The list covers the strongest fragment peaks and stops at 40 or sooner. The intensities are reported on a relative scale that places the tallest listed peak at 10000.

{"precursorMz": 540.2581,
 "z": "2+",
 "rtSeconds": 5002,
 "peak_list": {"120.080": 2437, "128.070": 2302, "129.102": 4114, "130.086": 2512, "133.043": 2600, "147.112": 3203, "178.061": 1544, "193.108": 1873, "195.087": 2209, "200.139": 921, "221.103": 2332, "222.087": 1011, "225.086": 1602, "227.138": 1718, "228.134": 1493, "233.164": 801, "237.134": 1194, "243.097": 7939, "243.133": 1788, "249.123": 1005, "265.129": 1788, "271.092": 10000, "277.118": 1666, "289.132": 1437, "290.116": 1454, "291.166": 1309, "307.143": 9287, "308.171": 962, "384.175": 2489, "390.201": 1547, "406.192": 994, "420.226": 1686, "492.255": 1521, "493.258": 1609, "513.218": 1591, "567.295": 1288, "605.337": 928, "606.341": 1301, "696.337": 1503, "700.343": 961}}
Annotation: 120.080 (imm. F) | 128.070 (a1) | 129.102 (y1-H2O) | 130.086 (y1-NH3) | 133.043 (imm. C(cam)) | 147.112 (y1) | 243.097 (a2) | 243.133 (internal IE) | 249.123 (internal EF-CO) | 271.092 (b2) | 277.118 (internal EF) | 289.132 (y2-H2O) | 290.116 (y2-NH3) | 307.143 (y2) | 384.175 (b3) | 390.201 (internal IEF) | 420.226 (y3) | 513.218 (b4) | 567.295 (y4) | 696.337 (y5)
Peptide call: [+26.0157]-EDIEFIC[+57.0215]K [strong, 90%]
Modifications: an acetaldehyde adduct on the N-terminus and carbamidomethylation on C7 | Monoisotopic mass: 1078.5005 Da | Intensity explained: 69% | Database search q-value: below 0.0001 | Protein: T-complex protein 1 subunit delta (CCT4, P50991) | Species: Homo sapiens | Precursor neutral mass: 1078.502 Da | Stretches of unproven order: E1-D2

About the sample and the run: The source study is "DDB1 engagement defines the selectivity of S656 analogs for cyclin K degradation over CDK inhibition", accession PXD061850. Material from Homo sapiens was analysed. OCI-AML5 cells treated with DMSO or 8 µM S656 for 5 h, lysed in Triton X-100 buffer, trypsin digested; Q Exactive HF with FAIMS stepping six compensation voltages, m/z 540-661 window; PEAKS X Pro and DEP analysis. Conditions of this sample: strain: OCI-AML5; material: cells. Cleavage enzyme: trypsin. Acquisition: HCD on Q Exactive HF.